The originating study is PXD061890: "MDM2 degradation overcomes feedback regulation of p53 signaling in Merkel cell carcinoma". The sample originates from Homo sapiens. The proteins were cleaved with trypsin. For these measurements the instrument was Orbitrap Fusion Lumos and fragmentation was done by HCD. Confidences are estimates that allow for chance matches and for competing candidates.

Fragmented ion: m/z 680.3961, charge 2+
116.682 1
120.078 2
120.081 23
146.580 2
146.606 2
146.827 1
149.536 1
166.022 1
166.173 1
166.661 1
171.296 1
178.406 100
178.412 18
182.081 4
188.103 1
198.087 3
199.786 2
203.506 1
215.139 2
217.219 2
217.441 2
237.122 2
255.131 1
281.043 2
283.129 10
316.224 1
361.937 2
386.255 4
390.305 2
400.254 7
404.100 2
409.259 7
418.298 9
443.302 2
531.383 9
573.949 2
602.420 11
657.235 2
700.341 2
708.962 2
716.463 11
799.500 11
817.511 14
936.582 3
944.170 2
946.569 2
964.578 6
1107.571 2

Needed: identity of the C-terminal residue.
That is tyrosine (Y).

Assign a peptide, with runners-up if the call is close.
(tmtpro)-ILANTFITY
Est. probability: 99%

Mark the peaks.
ion	m/z
y1	182.08
y2	283.13
b1	418.30
b2	531.38
b3	602.42
b4	716.46
b5	817.51
b6	964.58
b5-H2O	799.50
b6-H2O	946.57
a1	390.31
a6	936.58
F immonium	120.08

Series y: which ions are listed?
y1 and y2.

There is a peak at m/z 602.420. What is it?
The peak at m/z 602.420 comes from b3, that is, the first 3 residues (ILA), charge 1+.

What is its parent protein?
NF-X1-type zinc finger protein NFXL1 (NFXL1, Q6ZNB6), residues 123 to 131.